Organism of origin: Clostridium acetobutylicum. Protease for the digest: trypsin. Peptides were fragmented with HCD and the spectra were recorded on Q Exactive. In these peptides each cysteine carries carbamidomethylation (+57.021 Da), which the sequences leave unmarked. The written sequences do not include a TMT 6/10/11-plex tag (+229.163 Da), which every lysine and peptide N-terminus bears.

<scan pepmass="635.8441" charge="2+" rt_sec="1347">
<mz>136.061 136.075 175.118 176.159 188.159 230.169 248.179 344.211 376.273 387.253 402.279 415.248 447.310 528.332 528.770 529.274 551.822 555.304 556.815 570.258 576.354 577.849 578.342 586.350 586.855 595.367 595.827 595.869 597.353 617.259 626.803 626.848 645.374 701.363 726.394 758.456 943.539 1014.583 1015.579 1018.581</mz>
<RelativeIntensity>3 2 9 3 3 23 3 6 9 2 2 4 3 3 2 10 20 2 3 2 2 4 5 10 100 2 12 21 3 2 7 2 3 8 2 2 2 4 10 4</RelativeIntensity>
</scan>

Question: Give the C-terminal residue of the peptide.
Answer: K = lysine.

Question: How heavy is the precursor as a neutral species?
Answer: 1269.674 Da, i.e. (m/z − 1.00728) × 2.

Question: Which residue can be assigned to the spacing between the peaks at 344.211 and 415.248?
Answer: Observed 71.037, residue mass 71.037, matched to alanine (A).

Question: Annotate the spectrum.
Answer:
376.273 → y1
447.310 → y2
576.354 → y3
344.211 → b1
415.248 → b2
528.332 → b3
645.374 → y4-H3PO4
758.456 → y5-H3PO4
597.353 → b4-H3PO4
726.394 → b5-H3PO4
387.253 → a2
586.855 → parent-H3PO4++
230.169 → whole tag

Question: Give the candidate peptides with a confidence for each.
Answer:
1) NAIS(+79.97)EAK, 99%

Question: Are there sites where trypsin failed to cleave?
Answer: Missed sites: 0.